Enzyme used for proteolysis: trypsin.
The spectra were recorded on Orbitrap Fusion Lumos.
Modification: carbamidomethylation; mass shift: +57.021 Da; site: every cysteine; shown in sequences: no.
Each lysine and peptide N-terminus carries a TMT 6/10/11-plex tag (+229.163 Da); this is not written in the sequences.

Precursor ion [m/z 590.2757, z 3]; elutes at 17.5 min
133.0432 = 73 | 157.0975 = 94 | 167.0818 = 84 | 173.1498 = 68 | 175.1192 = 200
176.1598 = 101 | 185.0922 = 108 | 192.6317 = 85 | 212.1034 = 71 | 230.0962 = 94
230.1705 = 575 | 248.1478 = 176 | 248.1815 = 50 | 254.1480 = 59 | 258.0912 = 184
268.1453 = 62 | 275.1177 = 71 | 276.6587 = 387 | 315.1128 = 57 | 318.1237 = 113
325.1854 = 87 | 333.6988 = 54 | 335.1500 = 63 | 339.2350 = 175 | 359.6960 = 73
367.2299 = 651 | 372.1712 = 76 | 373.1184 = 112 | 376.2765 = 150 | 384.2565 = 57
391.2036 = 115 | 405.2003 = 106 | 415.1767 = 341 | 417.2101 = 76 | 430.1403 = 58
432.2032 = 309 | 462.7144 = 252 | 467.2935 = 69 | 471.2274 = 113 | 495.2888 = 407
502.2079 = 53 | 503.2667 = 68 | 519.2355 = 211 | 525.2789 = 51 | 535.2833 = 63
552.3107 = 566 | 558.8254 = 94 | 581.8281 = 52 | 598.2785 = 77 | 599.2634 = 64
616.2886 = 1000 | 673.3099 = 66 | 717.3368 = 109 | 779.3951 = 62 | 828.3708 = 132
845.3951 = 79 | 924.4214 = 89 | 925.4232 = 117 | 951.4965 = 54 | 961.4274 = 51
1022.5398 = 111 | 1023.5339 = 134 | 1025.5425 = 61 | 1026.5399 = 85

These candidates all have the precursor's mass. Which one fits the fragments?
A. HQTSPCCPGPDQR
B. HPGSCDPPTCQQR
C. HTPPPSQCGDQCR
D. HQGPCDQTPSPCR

D.

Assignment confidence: confident
Fragment ions: y(1) +R (175.12), y(2) +C (335.15), y(3) +P (432.20), y(4) +S (519.24), y(5) +P (616.29), y(6) +T (717.34), y(7) +Q (845.40), b(1) +H (367.23), b(2) +Q (495.29), b(2)²⁺ (248.15), b(3) +G (552.31), b(3)²⁺ (276.66), b(4)²⁺ +P (325.19), b(5)²⁺ +C (405.20), b(6) +D (924.42), b(6)²⁺ (462.71), y(2)-NH3 (318.12), y(3)-NH3 (415.18), y(4)-NH3 (502.21), y(5)-H2O (598.28), y(5)-NH3 (599.26), y(7)-NH3 (828.37), b(3)-NH3 (535.28), b(3)-NH3²⁺ (268.15), a(1) (339.24), a(2) (467.29), PS-CO internal (157.10), PS-H2O internal (167.08), PS internal (185.09), PC-CO internal (230.10), PC internal (258.09), GPC internal (315.11), PCD internal (373.12), GPCD internal (430.14), C(cam) immonium (133.04), whole tag (230.17)